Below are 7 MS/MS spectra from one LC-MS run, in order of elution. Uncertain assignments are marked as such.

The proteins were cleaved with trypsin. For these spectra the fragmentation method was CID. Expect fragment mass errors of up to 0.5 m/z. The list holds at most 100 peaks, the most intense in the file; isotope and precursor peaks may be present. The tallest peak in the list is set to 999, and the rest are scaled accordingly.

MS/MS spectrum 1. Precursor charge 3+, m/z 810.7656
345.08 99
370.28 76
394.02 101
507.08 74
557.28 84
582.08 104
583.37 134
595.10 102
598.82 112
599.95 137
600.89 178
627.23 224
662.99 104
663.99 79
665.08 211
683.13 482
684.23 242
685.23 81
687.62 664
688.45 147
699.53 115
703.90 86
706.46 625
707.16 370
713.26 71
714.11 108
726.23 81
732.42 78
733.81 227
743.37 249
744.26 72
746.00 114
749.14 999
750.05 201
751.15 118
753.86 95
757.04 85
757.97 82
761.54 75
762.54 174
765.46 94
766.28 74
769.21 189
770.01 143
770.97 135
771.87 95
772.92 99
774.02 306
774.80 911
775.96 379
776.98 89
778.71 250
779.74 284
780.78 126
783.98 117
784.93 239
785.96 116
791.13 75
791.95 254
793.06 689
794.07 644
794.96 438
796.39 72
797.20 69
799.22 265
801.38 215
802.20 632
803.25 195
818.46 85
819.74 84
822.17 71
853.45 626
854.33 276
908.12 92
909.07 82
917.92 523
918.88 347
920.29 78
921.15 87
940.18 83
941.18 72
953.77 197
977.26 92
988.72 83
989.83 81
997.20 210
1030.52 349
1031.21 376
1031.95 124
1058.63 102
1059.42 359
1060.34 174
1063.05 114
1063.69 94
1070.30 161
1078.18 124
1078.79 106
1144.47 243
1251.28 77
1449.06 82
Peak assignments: none made
Proposed sequence: unassigned

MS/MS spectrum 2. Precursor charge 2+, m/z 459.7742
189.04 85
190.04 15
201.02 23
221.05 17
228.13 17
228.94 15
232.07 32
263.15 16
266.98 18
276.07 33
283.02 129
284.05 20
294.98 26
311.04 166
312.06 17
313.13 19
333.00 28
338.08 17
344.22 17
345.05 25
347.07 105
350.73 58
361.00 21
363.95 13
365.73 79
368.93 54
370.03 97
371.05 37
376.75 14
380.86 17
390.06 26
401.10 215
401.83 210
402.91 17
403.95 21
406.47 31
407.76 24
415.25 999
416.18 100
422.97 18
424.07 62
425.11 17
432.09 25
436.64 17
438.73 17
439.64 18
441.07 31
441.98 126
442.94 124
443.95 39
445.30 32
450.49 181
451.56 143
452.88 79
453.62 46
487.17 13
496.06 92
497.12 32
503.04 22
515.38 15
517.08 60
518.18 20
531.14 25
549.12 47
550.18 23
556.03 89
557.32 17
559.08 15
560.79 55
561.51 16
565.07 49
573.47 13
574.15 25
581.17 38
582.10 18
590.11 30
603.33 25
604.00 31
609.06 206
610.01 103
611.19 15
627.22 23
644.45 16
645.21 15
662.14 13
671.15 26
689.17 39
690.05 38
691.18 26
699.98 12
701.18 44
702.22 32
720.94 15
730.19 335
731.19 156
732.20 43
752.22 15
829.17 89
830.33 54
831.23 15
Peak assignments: 189.04: y_2, 345.05: y_4, 370.03: b_3, 401.83: y_5, 402.91: y_5 M+1, 415.25: b_8 2+, 450.49: precursor-H2O 2+, 517.08: b_4, 518.18: b_4 M+1, 549.12: y_6, 550.18: y_6 M+1, 556.03: b_5-H2O, 574.15: b_5, 730.19: b_7, 731.19: b_7 M+1, 829.17: b_8, 830.33: b_8 M+1
Proposed sequence: KQLFGGVVA (60%); or another sequence or form (40%)

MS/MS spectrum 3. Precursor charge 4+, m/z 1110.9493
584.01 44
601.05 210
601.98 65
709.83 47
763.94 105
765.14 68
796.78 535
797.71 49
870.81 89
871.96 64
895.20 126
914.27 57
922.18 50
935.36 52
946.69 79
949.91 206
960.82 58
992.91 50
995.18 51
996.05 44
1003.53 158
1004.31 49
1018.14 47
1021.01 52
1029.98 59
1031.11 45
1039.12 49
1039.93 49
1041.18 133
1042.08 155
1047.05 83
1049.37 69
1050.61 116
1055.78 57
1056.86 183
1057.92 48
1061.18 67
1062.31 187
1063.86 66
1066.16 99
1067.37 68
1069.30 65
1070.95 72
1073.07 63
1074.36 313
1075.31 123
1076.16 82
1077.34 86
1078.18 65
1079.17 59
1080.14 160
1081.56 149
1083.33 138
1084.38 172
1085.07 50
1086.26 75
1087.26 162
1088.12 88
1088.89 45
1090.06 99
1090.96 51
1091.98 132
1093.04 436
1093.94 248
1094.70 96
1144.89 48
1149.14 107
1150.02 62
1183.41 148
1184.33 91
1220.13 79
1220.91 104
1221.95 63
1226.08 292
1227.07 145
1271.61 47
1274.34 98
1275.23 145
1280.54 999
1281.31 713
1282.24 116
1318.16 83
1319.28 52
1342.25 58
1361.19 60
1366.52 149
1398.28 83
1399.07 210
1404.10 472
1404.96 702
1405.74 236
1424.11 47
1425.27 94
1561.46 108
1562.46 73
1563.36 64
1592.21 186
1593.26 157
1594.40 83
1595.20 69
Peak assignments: none made
Proposed sequence: unknown

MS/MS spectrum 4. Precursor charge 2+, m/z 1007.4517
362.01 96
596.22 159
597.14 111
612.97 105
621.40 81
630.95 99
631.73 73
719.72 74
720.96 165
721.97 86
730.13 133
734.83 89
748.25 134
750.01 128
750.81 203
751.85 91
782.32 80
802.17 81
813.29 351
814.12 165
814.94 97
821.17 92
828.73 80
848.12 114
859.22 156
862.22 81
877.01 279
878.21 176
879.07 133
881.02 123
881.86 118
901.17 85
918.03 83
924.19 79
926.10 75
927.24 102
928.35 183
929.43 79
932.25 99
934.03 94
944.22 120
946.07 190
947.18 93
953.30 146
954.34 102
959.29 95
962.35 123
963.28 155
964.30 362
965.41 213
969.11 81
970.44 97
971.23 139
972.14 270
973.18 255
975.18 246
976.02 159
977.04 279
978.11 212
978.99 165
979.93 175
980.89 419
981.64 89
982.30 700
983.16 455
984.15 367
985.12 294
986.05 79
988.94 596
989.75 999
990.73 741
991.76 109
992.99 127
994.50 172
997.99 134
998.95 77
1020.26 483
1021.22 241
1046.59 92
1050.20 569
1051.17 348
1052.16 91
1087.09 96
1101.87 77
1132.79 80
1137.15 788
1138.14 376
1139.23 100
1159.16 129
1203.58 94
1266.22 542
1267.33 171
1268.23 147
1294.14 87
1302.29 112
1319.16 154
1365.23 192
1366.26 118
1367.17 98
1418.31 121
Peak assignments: none made
Proposed sequence: unassigned

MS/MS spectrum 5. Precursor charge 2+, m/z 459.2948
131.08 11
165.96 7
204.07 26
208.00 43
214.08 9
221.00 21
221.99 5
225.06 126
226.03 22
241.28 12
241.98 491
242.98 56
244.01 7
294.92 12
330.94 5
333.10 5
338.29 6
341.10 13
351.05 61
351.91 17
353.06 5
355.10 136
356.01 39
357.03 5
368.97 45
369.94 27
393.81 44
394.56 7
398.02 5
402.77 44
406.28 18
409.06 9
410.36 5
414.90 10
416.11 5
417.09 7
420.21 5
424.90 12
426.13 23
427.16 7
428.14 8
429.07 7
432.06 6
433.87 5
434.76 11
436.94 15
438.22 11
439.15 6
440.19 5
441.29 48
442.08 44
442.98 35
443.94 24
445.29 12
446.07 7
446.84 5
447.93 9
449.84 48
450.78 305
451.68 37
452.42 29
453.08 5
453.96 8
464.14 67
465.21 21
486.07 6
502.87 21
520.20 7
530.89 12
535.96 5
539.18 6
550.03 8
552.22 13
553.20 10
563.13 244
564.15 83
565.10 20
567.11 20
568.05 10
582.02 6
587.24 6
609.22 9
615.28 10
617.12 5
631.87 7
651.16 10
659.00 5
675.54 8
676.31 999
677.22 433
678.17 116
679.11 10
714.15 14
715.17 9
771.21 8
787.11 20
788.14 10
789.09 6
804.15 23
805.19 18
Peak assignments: 204.07: y_2, 225.06: b_2-NH3, 241.98: b_2, 351.05: y_3, 351.91: y_3 M+1, 355.10: b_3, 356.01: b_3 M+1, 402.77: y_7 2+, 426.13: a_4, 464.14: y_4, 465.21: y_4 M+1, 563.13: y_5, 564.15: y_5 M+1, 567.11: b_5, 676.31: y_6, 677.22: y_6 M+1
Proposed sequence: LQLVLFGK (75%); or LQLIVFGK (10%)

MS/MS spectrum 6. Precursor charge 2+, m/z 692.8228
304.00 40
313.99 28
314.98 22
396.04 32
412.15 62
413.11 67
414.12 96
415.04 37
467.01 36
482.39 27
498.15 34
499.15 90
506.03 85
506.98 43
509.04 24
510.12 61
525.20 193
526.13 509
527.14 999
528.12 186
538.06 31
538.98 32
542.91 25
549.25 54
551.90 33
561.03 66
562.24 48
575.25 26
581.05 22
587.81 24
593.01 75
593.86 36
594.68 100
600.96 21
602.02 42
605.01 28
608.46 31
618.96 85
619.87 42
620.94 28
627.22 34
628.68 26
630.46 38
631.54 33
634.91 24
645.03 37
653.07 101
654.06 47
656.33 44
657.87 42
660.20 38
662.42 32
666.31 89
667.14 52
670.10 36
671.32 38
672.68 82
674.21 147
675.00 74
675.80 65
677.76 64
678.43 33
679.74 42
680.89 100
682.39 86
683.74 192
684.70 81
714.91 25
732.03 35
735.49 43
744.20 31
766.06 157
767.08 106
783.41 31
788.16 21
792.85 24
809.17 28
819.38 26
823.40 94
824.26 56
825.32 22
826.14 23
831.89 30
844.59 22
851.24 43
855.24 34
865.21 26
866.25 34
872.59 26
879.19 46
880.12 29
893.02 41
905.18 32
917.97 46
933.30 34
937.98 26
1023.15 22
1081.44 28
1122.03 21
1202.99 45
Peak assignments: 304.00: y_2, 467.01: y_3, 506.03: b_4, 538.06: y_4, 600.96: b_5-H2O, 602.02: b_5-NH3, 618.96: b_5, 619.87: b_5 M+1, 653.07: y_5, 654.06: y_5 M+1, 683.74: precursor-H2O 2+, 732.03: b_6, 766.06: y_6, 879.19: y_7, 880.12: y_7 M+1
Proposed sequence: DFNEILDAYER (65%); or another sequence or form (35%)

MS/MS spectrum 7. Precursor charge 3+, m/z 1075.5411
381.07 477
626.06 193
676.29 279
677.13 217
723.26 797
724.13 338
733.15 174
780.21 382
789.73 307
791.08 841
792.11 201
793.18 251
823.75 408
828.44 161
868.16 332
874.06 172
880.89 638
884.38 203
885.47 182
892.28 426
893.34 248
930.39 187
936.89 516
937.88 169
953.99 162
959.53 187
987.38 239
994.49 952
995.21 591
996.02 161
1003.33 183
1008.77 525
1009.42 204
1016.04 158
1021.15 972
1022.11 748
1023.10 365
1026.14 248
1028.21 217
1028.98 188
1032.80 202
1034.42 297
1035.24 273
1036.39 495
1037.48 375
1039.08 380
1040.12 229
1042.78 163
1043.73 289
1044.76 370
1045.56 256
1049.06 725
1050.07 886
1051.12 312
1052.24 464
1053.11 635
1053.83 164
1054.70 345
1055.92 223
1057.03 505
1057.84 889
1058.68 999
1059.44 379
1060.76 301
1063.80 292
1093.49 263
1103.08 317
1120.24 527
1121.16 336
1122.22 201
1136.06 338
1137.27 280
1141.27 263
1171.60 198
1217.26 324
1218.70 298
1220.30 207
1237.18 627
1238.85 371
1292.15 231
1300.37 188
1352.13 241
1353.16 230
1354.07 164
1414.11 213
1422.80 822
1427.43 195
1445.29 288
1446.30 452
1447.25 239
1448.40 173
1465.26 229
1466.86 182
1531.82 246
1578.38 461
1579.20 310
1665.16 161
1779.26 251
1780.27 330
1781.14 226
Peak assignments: 676.29: y_6, 789.73: b_14 2+, 823.75: y_16 2+, 892.28: y_25 3+, 936.89: y_18 2+, 1021.15: y_9, 1022.11: y_9 M+1, 1044.76: y_20 2+, 1053.11: b_20 2+, 1093.49: b_21-H2O 2+, 1120.24: y_10, 1121.16: y_10 M+1, 1446.30: b_27 2+, 1578.38: b_14, 1579.20: b_14 M+1
Proposed sequence: VHLAEQSKDESEPKNALNGGVSEEMIVVSK (25%); or another sequence or form (75%)